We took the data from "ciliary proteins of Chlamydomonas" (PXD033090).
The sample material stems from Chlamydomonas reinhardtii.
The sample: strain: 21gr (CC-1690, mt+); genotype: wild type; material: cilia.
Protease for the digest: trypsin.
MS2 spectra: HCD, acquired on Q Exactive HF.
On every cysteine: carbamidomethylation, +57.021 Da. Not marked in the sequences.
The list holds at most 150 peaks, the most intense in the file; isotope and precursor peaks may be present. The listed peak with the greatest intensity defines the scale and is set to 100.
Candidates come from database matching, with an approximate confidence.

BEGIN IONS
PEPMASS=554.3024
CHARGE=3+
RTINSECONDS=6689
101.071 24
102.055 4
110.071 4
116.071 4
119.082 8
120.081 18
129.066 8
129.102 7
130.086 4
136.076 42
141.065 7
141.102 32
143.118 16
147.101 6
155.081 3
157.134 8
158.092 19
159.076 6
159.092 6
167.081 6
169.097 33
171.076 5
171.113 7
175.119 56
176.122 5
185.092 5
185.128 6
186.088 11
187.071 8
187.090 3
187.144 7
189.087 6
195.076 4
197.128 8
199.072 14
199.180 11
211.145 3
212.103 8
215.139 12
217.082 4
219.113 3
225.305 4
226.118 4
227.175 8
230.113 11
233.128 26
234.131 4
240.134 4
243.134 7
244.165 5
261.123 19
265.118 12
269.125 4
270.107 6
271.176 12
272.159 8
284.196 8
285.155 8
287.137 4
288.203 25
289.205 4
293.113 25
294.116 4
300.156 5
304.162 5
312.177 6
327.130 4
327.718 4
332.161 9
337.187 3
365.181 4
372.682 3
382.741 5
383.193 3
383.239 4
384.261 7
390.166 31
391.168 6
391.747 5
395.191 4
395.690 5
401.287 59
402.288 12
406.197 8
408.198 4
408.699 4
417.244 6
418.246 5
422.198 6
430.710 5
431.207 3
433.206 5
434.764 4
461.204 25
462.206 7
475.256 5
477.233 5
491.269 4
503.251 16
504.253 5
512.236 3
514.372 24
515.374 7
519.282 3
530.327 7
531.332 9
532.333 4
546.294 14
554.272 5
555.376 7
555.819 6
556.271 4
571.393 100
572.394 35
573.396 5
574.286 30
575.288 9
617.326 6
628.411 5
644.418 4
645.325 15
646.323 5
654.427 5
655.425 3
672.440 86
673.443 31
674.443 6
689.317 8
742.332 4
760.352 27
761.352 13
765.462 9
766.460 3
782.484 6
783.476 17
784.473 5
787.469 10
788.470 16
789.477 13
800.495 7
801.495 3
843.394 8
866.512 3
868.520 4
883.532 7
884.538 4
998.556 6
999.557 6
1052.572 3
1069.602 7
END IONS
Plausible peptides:
* APYELADTQTGILLR (prob. 99%)
Modified residues: none
Calculated monoisotopic mass: 1659.8832 Da
Error: +1.3 ppm
Source protein: Flagellar associated protein (CHLRE_14g614850v5, A0A2K3CXH6)
Protein's organism: Chlamydomonas reinhardtii
Precursor neutral mass: 1659.885 Da
Order taken from the database: A1-P2
Explained peaks: 175.12 (y1+); 288.20 (y2+); 401.29 (y3+); 514.37 (y4+); 571.39 (y5+); 672.44 (y6+); 800.50 (y7+); 169.10 (b2+); 332.16 (b3+); 461.20 (b4+); 574.29 (b5+); 645.33 (b6+); 760.35 (b7+); 158.09 (y1-NH3+); 271.18 (y2-NH3+); 384.26 (y3-NH3+); 654.43 (y6-H2O+); 327.72 (y6-H2O++); 782.48 (y7-H2O+); 783.48 (y7-NH3+); 391.75 (y7-H2O++); 883.53 (y8-H2O+); 998.56 (y9-H2O+); 1069.60 (y10-H2O+); 556.27 (b5-H2O+); 843.39 (b8-H2O+); 141.10 (a2+); 304.16 (a3+); 433.21 (a4+); 546.29 (a5+); 617.33 (a6+); 141.07 (int TG-H2O); 143.12 (int GI-CO); 157.13 (int LA-CO); 159.08 (int TG); 171.11 (int GI); 185.13 (int LA); 187.07 (int AD); 189.09 (int DT-CO); 199.07 (int DT-H2O); 199.18 (int IL-CO); 212.10 (int TQ-H2O); 215.14 (int EL-CO); 217.08 (int DT); 227.18 (int IL); 230.11 (int TQ); 233.13 (int PY-CO); 243.13 (int EL); 261.12 (int PY); 265.12 (int YE-CO); 269.13 (int QTG-H2O); 272.16 (int TGI); 284.20 (int GIL); 287.14 (int QTG); 293.11 (int YE); 300.16 (int LAD); 390.17 (int PYE); 406.20 (int YEL); 477.23 (int YELA); 503.25 (int PYEL); 689.32 (int PYELAD); 101.07 (imm Q); 102.06 (imm E); 136.08 (imm Y); 176.12 (y1+ 13C); 234.13 (int PY-CO 13C); 289.21 (y2+ 13C); 294.12 (int YE 13C); 391.17 (int PYE 13C); 402.29 (y3+ 13C); 462.21 (b4+ 13C); 504.25 (int PYEL 13C); 515.37 (y4+ 13C); 572.39 (y5+ 13C); 573.40 (y5+ 13C2); 575.29 (b5+ 13C); 646.32 (b6+ 13C); 655.43 (y6-H2O+ 13C); 673.44 (y6+ 13C); 674.44 (y6+ 13C2); 761.35 (b7+ 13C); 784.47 (y7-NH3+ 13C); 801.50 (y7+ 13C); 884.54 (y8-H2O+ 13C); 999.56 (y9-H2O+ 13C)